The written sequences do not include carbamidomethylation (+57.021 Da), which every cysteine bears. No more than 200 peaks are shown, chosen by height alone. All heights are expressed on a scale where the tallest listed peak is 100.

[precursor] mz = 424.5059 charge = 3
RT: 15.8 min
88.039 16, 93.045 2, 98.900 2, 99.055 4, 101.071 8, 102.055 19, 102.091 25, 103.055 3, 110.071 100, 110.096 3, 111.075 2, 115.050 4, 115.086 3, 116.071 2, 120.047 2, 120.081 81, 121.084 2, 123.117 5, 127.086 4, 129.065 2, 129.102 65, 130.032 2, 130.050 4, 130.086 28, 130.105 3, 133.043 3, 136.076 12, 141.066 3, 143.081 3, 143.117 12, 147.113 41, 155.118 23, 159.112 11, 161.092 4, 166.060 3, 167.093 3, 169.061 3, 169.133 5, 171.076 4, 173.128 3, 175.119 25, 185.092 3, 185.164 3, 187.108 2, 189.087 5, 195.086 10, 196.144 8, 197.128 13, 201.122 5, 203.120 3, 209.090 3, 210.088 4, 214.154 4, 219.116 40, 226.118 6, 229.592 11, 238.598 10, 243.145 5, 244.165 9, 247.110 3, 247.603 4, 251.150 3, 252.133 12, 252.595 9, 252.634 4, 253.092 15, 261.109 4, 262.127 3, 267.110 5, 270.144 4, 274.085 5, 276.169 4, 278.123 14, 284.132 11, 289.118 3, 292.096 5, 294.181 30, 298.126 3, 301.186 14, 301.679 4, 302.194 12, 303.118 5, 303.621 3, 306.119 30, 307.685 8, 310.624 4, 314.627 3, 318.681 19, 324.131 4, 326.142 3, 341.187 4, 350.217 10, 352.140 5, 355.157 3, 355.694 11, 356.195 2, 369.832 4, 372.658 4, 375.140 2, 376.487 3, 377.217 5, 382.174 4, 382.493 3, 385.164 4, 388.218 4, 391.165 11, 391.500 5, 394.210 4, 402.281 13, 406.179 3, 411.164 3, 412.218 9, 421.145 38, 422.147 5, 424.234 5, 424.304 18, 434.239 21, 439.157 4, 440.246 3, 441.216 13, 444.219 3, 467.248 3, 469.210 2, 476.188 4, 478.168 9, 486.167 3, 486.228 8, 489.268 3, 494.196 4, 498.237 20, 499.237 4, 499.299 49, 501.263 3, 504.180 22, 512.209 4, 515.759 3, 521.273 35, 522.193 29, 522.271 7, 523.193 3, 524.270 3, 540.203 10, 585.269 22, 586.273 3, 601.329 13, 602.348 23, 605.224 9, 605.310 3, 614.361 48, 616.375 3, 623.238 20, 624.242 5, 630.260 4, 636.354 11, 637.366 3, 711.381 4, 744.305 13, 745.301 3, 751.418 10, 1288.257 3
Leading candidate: EGHDTM(ox)SGM(ox)FK - 99%
Modifications: oxidation on M6 and oxidation on M9
Formula: C51H78N14O20S2
Calculated mass: 1270.4958 Da
Error: +0.0 ppm
Intensity explained: 43%
Backbone bonds with an ion: 8 of 10
From protein: SLC25A23S (MEDL_18831, A0A8S3RCR9)
Residues: 413-423
Organism: Mytilus edulis
Peak annotations: 88.039 Imm-D | 102.055 a1 | 110.071 Imm-H | 111.075 Imm-H iso1 | 120.081 Imm-F | 121.084 Imm-F iso1 | 129.102 y1-H2O | 130.086 y1-NH3 | 147.113 y1 | 169.061 b2-H2O | 274.085 internal-M(ox)SG-H2O | 276.169 y2-H2O | 284.132 y5-H2O++ | 292.096 internal-M(ox)SG | 294.181 y2 | 306.119 b3-H2O | 324.131 b3 | 377.217 y3-CH4SO | 411.164 a4 | 421.145 b4-H2O | 422.147 b4-H2O iso1 | 434.239 y4-CH4SO | 439.157 b4 | 441.216 y3 | 498.237 y4 | 499.237 y4 iso1 | 512.209 a5 | 521.273 y5-CH4SO | 522.193 b5-H2O | 523.193 b5-H2O iso1 | 540.203 b5 | 585.269 y5 | 586.273 y5 iso1 | 623.238 b6-CH4SO | 624.242 b6-CH4SO iso1

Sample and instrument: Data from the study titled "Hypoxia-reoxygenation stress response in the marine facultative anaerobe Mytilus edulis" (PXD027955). Material from Mytilus edulis was analysed. Conditions of this sample: material: digestive gland mitochondria; extract: phosphoprotein enrichment; treatment: hypoxia-reoxygenation (10 min anoxia, 15 min reoxygenation). Proteins were proteolysed with trypsin. Instrument = Q Exactive.